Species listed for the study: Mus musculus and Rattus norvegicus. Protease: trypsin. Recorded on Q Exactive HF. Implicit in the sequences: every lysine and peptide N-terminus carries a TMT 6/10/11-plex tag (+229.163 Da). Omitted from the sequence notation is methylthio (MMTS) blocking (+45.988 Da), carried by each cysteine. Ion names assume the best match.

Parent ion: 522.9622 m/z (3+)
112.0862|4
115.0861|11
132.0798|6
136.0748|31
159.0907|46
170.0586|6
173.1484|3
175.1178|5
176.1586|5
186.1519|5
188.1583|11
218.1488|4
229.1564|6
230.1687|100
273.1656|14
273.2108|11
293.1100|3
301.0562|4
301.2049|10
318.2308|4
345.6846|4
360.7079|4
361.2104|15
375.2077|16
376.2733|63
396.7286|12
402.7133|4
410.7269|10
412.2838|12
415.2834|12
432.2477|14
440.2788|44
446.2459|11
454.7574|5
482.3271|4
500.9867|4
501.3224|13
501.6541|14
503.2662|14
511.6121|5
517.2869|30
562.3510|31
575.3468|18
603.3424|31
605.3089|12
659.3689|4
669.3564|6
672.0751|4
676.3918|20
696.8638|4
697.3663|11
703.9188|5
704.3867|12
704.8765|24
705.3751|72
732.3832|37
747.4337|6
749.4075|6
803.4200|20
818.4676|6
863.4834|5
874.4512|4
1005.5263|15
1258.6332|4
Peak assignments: 112.0862 immonium R-NH3 | 136.0748 immonium Y | 159.0907 immonium W | 229.1564 b2++ | 230.1687 whole tag | 273.1656 y2-NH3++ | 273.2108 a1 | 293.1100 internal-YE | 301.2049 b1 | 375.2077 b4++ | 376.2733 y1 | 410.7269 b5++ | 440.2788 b2-NH3 | 446.2459 b6++ | 503.2662 b7++ | 517.2869 precursor-NH3+++ | 562.3510 y2 | 603.3424 b3-NH3 | 659.3689 y3-NH3 | 676.3918 y3 | 732.3832 b4-NH3 | 747.4337 y4 | 749.4075 b4 | 803.4200 b5-NH3 | 818.4676 y5 | 874.4512 b6-NH3 | 1005.5263 b7
Peptide call: ARYEAANWK
Confidence: firm
Other possibilities: none
Modified residues: only the fixed ones | Calculated mass: 1565.8720 Da | Precursor error: -4.6 ppm | Matched intensity: 62% | Bonds covered: 7 of 8 | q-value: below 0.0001 | Measured neutral mass: 1565.865 Da